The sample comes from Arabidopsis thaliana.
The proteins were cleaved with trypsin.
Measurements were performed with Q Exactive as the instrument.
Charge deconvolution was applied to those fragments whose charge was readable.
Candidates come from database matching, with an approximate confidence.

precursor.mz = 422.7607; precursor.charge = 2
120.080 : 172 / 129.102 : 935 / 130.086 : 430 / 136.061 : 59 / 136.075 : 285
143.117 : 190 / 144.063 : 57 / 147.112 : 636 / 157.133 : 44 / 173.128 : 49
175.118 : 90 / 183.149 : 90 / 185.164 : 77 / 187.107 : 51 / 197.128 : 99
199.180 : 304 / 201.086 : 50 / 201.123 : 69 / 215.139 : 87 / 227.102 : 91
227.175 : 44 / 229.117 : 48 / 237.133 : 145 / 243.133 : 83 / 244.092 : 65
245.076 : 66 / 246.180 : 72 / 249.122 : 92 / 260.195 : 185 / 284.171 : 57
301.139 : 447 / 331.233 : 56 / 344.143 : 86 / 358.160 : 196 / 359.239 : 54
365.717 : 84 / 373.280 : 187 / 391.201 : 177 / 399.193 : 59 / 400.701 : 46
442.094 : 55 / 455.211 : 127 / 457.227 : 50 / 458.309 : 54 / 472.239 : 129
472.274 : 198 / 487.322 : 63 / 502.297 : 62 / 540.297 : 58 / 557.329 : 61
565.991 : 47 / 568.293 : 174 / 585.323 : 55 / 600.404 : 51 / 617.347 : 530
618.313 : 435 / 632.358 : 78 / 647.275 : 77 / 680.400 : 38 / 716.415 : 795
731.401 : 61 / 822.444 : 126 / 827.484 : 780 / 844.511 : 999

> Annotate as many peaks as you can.
147.112,y(1)
260.195,y(2)
373.280,y(3)
617.347,y(5)
716.415,y(6)
472.239,b(4)
585.323,b(5)
129.102,y(1)-H2O
130.086,y(1)-NH3
455.211,b(4)-NH3
568.293,b(5)-NH3
680.400,b(6)-H2O
557.329,a(5)
844.511,p
344.143,int(VED)
358.160,int(EDL)
457.227,int(VEDL)

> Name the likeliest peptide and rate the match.
#1 KVEDLLK	very high, 98%

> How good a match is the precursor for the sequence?
Compared with the calculated m/z (422.7606), the error amounts to +0.3 ppm.

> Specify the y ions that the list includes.
y1, y2, y3, y5 and y6.